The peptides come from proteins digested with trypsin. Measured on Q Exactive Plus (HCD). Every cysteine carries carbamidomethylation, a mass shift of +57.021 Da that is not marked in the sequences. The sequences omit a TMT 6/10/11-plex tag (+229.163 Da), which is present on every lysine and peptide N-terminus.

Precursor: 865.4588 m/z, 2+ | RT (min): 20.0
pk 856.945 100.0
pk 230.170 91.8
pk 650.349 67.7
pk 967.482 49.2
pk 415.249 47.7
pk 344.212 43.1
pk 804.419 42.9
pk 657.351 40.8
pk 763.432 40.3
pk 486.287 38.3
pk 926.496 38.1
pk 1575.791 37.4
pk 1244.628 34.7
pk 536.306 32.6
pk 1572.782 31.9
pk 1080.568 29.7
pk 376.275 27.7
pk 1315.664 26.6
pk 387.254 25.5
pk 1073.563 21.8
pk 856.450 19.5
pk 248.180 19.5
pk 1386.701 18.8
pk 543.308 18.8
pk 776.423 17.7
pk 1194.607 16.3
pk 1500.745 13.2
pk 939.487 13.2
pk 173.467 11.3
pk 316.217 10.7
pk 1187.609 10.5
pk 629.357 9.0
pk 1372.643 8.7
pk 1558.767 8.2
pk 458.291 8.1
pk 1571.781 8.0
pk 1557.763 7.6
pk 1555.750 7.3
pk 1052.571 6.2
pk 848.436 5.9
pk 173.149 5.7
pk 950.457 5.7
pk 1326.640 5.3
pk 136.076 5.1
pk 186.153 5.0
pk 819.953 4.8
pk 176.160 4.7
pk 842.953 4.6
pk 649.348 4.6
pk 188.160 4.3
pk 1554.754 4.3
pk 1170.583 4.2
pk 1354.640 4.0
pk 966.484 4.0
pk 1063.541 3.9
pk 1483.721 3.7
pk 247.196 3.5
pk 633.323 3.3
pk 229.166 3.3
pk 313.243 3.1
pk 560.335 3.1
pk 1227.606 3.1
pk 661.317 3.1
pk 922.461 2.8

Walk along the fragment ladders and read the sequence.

Precursor m/z 865.4588 at 2+ works out to 1728.903 Da neutral mass.

Take water plus a proton (19.018) as the start and read the y series from the C-terminus:
y1 376.275: +357.257 = K(+229.16)
y2 536.306: +160.031 = C(+57.02)
y3 650.349: +114.043 = N
y4 763.432: +113.083 = L/I
y5 926.496: +163.064 = Y
y6 1073.563: +147.067 = F
y7 1187.609: +114.046 = N
y8 1244.628: +57.019 = G
y9 1315.664: +71.036 = A
y10 1386.701: +71.037 = A
MH+ minus the last y ion: 343.21 = N with the terminal +229.16

b series, read from the N-terminus, beginning at a proton (1.007):
b1 344.212: +343.205 = N with the terminal +229.16
b2 415.249: +71.037 = A
b3 486.287: +71.038 = A
b4 543.308: +57.021 = G
b5 657.351: +114.043 = N
b6 804.419: +147.068 = F
b7 967.482: +163.063 = Y
b8 1080.568: +113.086 = L/I
b9 1194.607: +114.039 = N
b10 1354.640: +160.033 = C(+57.02)
MH+ less water exceeds the last b ion by 357.26, corresponding to K(+229.16)

The peptide matched here is NAAGNFYINCK; its mass is calculated as 1728.902 Da. These steps cannot tell L from I.

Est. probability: 0.99
Fragment matches: 856.945 = precursor-NH3++ | 230.170 = cleaved tag | 650.349 = y3 | 967.482 = b7 | 415.249 = b2 | 344.212 = b1 | 804.419 = b6 | 657.351 = b5 | 763.432 = y4 | 486.287 = b3 | 926.496 = y5 | 1244.628 = y8 | 536.306 = y2 | 1080.568 = b8 | 376.275 = y1 | 1315.664 = y9 | 387.254 = a2 | 1073.563 = y6 | 856.450 = precursor-H2O++ | 1386.701 = y10 | 543.308 = b4 | 776.423 = a6 | 1194.607 = b9 | 939.487 = a7 | 316.217 = a1 | 1187.609 = y7 | 629.357 = a5 | 458.291 = a3 | 1052.571 = a8 | 950.457 = b7-NH3 | 1326.640 = a10 | 136.076 = imm. Y | 1170.583 = y7-NH3 | 1354.640 = b10 | 1063.541 = b8-NH3 | 633.323 = y3-NH3 | 1227.606 = y8-NH3